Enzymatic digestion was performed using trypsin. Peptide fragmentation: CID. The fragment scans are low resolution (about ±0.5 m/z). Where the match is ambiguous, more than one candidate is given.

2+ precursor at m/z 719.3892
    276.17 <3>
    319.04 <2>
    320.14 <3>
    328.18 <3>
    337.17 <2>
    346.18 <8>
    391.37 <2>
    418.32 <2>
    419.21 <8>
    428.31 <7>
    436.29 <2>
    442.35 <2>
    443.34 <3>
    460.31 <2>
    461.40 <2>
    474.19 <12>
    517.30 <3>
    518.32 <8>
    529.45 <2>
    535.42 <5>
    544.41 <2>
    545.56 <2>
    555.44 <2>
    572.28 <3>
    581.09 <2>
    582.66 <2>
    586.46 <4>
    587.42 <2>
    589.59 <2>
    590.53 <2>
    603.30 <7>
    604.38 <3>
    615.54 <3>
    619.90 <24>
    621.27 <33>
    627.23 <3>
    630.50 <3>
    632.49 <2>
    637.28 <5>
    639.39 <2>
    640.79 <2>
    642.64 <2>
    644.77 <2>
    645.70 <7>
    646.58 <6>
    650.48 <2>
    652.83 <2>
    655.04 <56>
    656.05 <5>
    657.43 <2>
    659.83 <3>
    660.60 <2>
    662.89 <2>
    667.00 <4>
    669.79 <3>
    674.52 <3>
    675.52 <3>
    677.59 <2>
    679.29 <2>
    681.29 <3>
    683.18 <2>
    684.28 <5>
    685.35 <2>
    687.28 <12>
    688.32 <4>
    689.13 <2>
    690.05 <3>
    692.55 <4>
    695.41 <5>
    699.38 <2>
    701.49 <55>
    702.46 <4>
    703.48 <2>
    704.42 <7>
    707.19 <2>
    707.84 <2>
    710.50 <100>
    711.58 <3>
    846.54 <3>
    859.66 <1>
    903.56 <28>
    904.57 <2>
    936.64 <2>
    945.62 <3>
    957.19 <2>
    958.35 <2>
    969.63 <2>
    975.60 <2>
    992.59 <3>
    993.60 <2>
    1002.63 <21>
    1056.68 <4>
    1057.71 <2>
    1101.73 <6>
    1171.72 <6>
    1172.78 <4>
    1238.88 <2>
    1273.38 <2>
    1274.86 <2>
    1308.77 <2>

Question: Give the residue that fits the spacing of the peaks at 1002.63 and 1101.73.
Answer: Gap of 99.10 observed, consistent with residue mass 99.07 for valine (V).

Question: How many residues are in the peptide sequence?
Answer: Residue count: 14.

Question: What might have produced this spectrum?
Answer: QAHVVGESTTPAIK
Probability correct: 0.99
Other contenders: -

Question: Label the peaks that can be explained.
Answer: 320.14 is b3-NH3, 337.17 is b3, 418.32 is b4-H2O, 419.21 is b4-NH3, 428.31 is y4, 517.30 is b5-H2O, 518.32 is b5-NH3, 529.45 is y5, 535.42 is b5, 619.90 is y12(2+), 630.50 is y6, 704.42 is b7-NH3, 710.50 is parent-H2O(2+), 846.54 is y8, 903.56 is y9, 904.57 is y9 isotope, 992.59 is b10-H2O, 1002.63 is y10, 1101.73 is y11